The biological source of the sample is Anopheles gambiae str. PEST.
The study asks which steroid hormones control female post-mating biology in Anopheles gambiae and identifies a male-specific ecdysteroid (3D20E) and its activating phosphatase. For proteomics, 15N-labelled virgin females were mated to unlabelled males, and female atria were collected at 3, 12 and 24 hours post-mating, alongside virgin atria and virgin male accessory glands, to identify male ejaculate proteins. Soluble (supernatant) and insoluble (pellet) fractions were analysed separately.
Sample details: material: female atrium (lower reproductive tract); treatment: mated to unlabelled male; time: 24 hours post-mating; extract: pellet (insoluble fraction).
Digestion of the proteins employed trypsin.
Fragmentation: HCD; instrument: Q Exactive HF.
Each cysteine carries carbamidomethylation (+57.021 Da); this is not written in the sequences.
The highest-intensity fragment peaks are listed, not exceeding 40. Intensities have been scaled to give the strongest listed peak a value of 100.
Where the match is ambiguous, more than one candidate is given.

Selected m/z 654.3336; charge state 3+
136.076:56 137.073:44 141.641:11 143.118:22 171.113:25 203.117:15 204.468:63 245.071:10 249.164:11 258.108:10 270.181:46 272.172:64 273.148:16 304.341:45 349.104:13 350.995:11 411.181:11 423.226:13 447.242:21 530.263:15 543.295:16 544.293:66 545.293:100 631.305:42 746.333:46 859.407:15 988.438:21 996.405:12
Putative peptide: GLVLGLYEQEIDTEEPR 90%
Modifications: none
Mass error: +0.0 ppm
Matched intensity: 39%
Bonds covered: 7 of 16
Stretches of unproven order: G1-L2, L4-E10, P16-R17
Fragment assignments:
* 136.076 = immonium Y
* 143.118 = a2
* 171.113 = b2
* 270.181 = b3
* 272.172 = y2
* 530.263 = y4
* 631.305 = y5
* 746.333 = y6
* 859.407 = y7